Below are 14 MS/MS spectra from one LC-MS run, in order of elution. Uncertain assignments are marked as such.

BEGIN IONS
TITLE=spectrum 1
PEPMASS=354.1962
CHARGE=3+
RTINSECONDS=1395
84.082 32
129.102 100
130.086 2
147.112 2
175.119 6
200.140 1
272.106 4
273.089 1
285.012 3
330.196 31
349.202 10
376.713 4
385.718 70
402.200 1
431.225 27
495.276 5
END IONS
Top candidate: AKSDLRNEK, probability 90%
Fragment matches: {"129.102": "y1-H2O", "84.082": "immonium K-NH3", "330.196": "y5(2+)", "431.225": "y7(2+)", "495.276": "y8(2+)", "130.086": "y1-NH3", "147.112": "y1", "402.200": "b4", "200.140": "b2"}

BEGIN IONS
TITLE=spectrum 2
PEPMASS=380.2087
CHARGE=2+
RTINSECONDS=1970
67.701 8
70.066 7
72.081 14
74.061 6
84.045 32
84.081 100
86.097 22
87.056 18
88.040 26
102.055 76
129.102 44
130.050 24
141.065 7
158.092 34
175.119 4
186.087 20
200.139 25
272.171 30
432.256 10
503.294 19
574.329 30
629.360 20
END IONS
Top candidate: NAAAGSLR, probability 90%
Fragment matches: {"158.092": "a2", "574.329": "y6", "86.097": "immonium L/I", "186.087": "b2", "503.294": "y5", "87.056": "a1", "432.256": "y4", "175.119": "y1"}

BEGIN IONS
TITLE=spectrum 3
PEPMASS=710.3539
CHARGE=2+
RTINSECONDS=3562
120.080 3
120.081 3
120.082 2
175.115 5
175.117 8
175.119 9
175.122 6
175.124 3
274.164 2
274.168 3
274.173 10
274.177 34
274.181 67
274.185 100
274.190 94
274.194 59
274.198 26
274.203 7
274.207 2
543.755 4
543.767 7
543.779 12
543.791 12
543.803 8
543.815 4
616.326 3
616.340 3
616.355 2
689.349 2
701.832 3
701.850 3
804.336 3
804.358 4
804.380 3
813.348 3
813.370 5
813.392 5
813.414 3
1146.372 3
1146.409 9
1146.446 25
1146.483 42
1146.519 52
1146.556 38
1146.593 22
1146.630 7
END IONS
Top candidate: FADAQRDQVDVR, probability 50%
Fragment matches: {"274.185": "y2", "1146.519": "b10", "543.791": "y9(2+)", "175.119": "y1", "804.358": "b7", "616.340": "y5", "120.081": "immonium F", "701.832": "parent-NH3(2+)", "689.349": "b6"}

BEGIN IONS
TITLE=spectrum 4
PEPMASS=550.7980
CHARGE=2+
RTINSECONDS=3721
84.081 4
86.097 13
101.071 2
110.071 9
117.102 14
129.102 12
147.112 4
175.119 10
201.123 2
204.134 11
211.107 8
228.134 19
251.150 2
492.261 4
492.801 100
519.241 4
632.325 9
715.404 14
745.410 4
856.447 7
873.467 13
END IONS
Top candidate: VQQILNEEK, probability 90%
Fragment matches: {"228.134": "b2", "86.097": "immonium L/I", "873.467": "y7", "129.102": "y1-H2O", "632.325": "y5", "211.107": "b2-NH3", "856.447": "y7-NH3", "147.112": "y1", "745.410": "y6", "84.081": "immonium K-NH3", "519.241": "y4", "492.261": "y8-H2O(2+)", "101.071": "immonium Q"}

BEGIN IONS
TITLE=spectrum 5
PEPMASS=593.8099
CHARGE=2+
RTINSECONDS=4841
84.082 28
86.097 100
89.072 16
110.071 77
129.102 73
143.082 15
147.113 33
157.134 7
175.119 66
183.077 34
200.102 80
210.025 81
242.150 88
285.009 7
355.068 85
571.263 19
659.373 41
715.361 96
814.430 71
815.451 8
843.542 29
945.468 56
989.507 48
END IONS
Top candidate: AAVMVGQFHAR, probability 95%
Fragment matches: {"715.361": "y6", "242.150": "b3", "110.071": "immonium H", "814.430": "y7", "175.119": "y1", "945.468": "y8", "143.082": "b2"}

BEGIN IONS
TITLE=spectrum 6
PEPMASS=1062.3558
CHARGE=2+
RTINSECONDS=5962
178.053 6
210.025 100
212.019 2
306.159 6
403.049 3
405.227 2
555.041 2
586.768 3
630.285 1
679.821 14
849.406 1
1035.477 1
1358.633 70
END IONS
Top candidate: none found

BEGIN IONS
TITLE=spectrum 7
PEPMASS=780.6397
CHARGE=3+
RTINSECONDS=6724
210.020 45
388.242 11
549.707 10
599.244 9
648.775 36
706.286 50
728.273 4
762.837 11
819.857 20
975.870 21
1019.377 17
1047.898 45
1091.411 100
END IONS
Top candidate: unidentified

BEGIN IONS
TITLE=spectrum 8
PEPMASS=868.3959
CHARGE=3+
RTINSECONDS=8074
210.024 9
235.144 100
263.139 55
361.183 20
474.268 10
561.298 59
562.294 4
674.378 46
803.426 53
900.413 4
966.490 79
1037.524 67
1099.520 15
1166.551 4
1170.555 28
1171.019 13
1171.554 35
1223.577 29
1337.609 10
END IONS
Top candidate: not identified

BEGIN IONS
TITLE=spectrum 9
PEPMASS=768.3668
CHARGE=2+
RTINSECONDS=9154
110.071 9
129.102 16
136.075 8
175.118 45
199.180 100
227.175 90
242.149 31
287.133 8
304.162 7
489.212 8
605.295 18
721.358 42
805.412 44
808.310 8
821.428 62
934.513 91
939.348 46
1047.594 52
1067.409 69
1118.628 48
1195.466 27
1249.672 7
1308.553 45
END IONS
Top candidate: none found

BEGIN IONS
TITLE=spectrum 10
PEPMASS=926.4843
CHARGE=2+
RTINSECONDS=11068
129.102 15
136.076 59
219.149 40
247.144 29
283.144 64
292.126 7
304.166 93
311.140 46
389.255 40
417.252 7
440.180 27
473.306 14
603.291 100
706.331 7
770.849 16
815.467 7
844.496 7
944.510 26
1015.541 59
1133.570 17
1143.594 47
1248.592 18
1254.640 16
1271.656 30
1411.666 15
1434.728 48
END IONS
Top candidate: unknown

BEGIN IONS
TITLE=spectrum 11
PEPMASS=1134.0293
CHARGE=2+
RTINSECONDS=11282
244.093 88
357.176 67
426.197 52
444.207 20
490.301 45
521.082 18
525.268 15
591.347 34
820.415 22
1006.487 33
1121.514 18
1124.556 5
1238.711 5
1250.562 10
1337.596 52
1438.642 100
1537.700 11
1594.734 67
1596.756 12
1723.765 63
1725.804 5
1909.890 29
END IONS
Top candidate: no confident match
Seems to contain ions of: NELSVEGVTSEDWGGDTPFVK [z=2] - b2 244.093, b3 357.176, b4 444.207, y4 490.301, y5 591.347, y8 820.415, y11 1250.562, y12 1337.596, y13 1438.642, y15 1594.734, y18 1909.890

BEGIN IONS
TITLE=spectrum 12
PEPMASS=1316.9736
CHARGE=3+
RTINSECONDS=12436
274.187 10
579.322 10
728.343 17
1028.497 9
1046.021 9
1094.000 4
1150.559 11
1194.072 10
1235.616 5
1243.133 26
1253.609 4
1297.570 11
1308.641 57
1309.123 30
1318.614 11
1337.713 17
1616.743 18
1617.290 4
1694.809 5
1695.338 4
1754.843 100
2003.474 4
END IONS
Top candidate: unknown

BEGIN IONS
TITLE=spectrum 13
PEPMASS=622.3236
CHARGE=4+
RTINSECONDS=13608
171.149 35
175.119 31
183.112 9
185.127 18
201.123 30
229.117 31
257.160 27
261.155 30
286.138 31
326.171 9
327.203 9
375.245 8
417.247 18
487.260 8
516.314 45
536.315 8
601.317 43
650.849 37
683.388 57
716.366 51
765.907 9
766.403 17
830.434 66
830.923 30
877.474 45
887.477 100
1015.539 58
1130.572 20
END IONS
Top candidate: VVQVGDEVEVMVLDIDEERRR isolated at M+1, probability 90%
Fragment matches: {"830.434": "y13(2+)", "716.366": "y11(2+)", "601.317": "y9(2+)", "650.849": "y10(2+)", "171.149": "a2", "175.119": "y1", "766.403": "y12(2+)+i", "327.203": "b3", "765.907": "y12(2+)", "487.260": "y7(2+)"}

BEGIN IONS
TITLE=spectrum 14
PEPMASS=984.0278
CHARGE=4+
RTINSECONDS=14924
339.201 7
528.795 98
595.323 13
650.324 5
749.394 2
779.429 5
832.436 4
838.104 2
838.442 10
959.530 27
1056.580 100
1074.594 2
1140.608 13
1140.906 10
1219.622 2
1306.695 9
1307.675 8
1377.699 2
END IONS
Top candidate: ALPIQQQPTYPDAAHLLKVEQTLASYPPLVFAGEAR, probability 60%
Fragment matches: {"1056.580": "y10", "528.795": "y10(2+)", "959.530": "y9", "595.323": "internal-PIQQQ", "1140.608": "b10", "1306.695": "y12", "339.201": "internal-PIQ", "650.324": "y6", "1377.699": "y13", "749.394": "y7"}

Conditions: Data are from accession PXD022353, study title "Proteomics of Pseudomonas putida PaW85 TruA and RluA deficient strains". Sample organism: Pseudomonas putida KT2440. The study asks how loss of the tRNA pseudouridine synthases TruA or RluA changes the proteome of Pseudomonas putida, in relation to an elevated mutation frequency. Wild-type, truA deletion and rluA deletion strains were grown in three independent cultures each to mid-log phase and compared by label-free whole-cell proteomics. The sample: strain: PaW85 (KT2440 isogenic); material: whole cells; genotype: truA deletion; medium: M9 glucose + casamino acids; time: mid-log phase. Proteins were subjected to digestion with trypsin. Measured on LTQ Orbitrap XL.